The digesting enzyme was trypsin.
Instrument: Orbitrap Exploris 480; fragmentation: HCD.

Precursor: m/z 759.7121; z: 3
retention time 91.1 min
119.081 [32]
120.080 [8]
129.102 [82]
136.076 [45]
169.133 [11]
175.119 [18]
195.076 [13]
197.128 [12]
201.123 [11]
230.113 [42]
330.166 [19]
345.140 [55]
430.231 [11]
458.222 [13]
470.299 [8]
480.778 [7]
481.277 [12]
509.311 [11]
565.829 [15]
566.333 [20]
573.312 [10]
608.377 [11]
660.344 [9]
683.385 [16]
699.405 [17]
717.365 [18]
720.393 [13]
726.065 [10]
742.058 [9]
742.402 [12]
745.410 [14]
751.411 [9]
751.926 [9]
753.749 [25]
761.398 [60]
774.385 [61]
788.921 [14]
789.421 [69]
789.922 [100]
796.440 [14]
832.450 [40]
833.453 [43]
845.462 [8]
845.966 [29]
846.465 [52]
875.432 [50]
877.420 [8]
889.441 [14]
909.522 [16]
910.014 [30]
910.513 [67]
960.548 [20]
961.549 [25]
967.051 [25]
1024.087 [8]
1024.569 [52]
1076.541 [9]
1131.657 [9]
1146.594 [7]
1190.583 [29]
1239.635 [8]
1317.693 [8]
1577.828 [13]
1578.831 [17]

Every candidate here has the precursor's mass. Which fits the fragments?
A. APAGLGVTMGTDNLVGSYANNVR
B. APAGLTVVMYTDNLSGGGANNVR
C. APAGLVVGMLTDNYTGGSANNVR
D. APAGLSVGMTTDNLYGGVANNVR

(C)

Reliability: almost certain
Peak assignments: 136.076 [imm. Y], 175.119 [y1], 509.311 [b6], 573.312 [y5], 608.377 [b7], 660.344 [y6], 717.365 [y7], 774.385 [y8], 796.440 [b9], 875.432 [y9], 909.522 [b10], 1239.635 [b13]
Probably co-isolated: TQDIKLPSFDGLKSENIITR, charge 3, m/z 759.08; its peaks: 230.113 [b2], 345.140 [b3], 458.222 [b4], 699.405 [b6], 832.450 [y7], 960.548 [y8]